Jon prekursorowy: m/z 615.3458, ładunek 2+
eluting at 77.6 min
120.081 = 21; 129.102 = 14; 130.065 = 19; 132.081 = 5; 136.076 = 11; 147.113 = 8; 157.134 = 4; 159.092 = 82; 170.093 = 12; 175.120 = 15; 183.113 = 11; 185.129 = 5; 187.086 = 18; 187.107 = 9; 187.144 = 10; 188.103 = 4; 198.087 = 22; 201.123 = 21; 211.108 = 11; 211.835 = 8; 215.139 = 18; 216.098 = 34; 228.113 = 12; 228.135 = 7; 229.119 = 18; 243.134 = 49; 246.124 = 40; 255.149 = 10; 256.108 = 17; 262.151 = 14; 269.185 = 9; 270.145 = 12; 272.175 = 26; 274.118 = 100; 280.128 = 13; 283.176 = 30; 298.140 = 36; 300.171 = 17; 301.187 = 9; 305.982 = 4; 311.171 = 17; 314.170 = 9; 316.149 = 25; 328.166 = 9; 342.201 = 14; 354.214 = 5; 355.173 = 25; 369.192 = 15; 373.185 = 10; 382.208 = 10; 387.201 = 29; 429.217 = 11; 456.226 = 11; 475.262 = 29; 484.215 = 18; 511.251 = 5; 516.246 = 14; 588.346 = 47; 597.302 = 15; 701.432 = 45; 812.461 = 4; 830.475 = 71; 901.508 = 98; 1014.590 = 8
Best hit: GGTLAELLNVSR
Chance of being right: 99%
Not ruled out: -
Modified residues: none; Calculated mass: 1228.6776 Da; Error: -0.4 ppm; Bond coverage: 8 of 11; Protein match: Small-molecule-binding protein (CD630_00120, Q18C96); Position in protein: 29-40; Species: Clostridioides difficile; Stretches of unproven order: G1-T3, N9-V10
Fragment ions: 175.120 [y1+], 262.151 [y2+], 475.262 [y4+], 588.346 [y5+], 701.432 [y6+], 830.475 [y7+], 901.508 [y8+], 1014.590 [y9+], 216.098 [b3+], 812.461 [y7-H2O+], 198.087 [b3-H2O+], 311.171 [b4-H2O+], 382.208 [b5-H2O+], 511.251 [b6-H2O+], 188.103 [a3+], 314.170 [int LAE]

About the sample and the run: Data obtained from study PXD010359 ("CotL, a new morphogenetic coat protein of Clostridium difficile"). Origin (species): Clostridioides difficile 630. Sample conditions: strain: 630; material: spores; extract: total spore proteins, urea 8 M. Protease used: trypsin. Instrument and fragmentation method: Q Exactive HF, HCD.